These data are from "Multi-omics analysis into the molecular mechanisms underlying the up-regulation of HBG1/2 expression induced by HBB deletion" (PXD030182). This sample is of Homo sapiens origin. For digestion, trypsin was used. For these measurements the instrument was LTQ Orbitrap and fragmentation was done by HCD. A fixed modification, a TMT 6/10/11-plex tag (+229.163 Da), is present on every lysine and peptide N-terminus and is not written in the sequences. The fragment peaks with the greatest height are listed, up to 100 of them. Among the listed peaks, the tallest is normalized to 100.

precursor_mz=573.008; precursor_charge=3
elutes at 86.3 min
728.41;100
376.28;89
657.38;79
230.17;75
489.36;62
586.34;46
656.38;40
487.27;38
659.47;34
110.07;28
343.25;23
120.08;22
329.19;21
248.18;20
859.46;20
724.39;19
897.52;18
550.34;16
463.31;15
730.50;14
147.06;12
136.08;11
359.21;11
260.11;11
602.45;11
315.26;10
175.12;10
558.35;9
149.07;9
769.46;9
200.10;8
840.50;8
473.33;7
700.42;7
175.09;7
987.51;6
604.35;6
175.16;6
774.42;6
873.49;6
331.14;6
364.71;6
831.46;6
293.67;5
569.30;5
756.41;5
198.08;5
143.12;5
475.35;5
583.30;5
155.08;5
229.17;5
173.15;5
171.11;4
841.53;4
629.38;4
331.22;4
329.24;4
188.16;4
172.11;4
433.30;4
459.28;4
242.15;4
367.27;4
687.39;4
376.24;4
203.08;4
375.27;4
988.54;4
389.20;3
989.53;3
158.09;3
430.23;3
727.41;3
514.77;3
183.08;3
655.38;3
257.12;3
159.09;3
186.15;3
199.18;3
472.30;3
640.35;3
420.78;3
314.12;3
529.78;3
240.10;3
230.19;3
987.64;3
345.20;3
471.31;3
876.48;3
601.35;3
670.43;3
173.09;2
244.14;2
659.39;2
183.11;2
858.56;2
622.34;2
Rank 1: EQVAAMQAGLLK (secure, 99%)
Monoisotopic mass: 1716.0010 Da | Intensity explained: 59% | Cleavages seen: 11 of 11 | Stretches of unproven order: none
Ion assignments: 728.41 -> b5; 376.28 -> y1; 657.38 -> b4; 230.17 -> cleaved tag; 489.36 -> y2; 586.34 -> b3; 487.27 -> b2; 659.47 -> y4; 859.46 -> b6; 730.50 -> y5; 359.21 -> b1; 260.11 -> internal MQ; 602.45 -> y3; 558.35 -> a3; 200.10 -> internal QA; 700.42 -> a5; 175.09 -> internal AM-CO; 987.51 -> b7; 331.14 -> internal AMQ; 831.46 -> a6; 143.12 -> internal VA-CO; 171.11 -> internal VA; 841.53 -> y6-NH3; 629.38 -> a4; 331.22 -> a1; 172.11 -> internal QA-CO; 459.28 -> a2; 242.15 -> internal VAA; 203.08 -> internal AM; 257.12 -> internal QAG; 640.35 -> b4-NH3; 858.56 -> y6